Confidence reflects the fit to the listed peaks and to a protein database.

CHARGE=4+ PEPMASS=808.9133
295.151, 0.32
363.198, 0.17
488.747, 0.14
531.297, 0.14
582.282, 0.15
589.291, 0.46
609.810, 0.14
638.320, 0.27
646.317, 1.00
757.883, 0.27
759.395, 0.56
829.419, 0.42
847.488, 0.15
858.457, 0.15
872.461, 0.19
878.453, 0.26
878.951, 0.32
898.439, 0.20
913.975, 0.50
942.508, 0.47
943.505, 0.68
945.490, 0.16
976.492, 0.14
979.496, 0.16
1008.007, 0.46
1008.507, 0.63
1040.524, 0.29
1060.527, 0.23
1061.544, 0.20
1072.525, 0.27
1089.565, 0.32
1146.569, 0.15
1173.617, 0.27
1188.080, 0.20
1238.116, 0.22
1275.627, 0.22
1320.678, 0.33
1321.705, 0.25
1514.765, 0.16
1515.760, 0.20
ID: IPDRPYSLFEGMAGAIH(cam)FLSDVLGPETSR - fairly confident
Chemical formula: C145H222N38O44S | Theoretical neutral mass: 3231.6023 Da | Matched intensity: 76% | Bonds covered: 17 of 28 | Protein: LanC-like protein 2 (LANCL2, Q9NS86) | Residues: 410-438 | Residues whose order the peaks leave open: P2-S7, G14-I16, S20-D21, P25-E26, T27-R29
Fragment annotation: 363.198: y3, 589.291: y5, 295.151: y5 2+, 646.317: y6, 759.395: y7, 858.457: y8, 1060.527: y10, 1173.617: y11, 1320.678: y12, 1514.765: y13, 757.883: y13 2+, 878.453: y16 2+, 913.975: y17 2+, 979.496: y18 2+, 1008.007: y19 2+, 1072.525: y20 2+, 1040.524: y28 3+, 829.419: b7, 942.508: b8, 1089.565: b9, 609.810: b10 2+, 1275.627: b11, 638.320: b11 2+, 1188.080: b21 2+, 878.951: y16 2+ 13C, 1008.507: y19 2+ 13C, 1515.760: y13 13C

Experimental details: The sample was obtained from Homo sapiens. Protease used: trypsin. The measurements used Q Exactive Plus as the mass spectrometer and HCD for fragmentation.